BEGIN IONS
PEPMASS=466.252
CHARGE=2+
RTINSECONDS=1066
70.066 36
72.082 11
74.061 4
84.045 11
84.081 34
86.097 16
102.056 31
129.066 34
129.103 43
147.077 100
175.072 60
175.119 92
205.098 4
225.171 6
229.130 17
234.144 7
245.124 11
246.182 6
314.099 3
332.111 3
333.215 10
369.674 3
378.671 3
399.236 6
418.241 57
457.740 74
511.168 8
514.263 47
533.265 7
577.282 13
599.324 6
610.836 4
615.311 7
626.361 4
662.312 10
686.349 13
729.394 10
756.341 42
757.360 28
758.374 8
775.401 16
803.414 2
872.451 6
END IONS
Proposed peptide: RLEDTAAR 99%
Mods: none; Formula: C37H66N14O14; Monoisotopic mass: 930.4883 Da; Cleavages seen: 7 of 7; Order not shown by the fragments: none
Annotation:
74.061	Imm-T
84.045	Imm-E-H2O
86.097	Imm-L/I
102.056	Imm-E
175.119	y1
229.130	y2-NH3
399.236	b3
418.241	y4
457.740	p-NH3++
514.263	b4
533.265	y5
615.311	b5
662.312	y6
686.349	b6
758.374	y7-NH3
775.401	y7

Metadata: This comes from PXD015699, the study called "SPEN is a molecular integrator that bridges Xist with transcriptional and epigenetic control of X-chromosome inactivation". Sample origin: Mus musculus. Sample details: material: nuclear extract; extract: GFP-trap immunoprecipitate. Digestion was done with trypsin. Mass spectrometer Q Exactive HF-X, fragmentation HCD.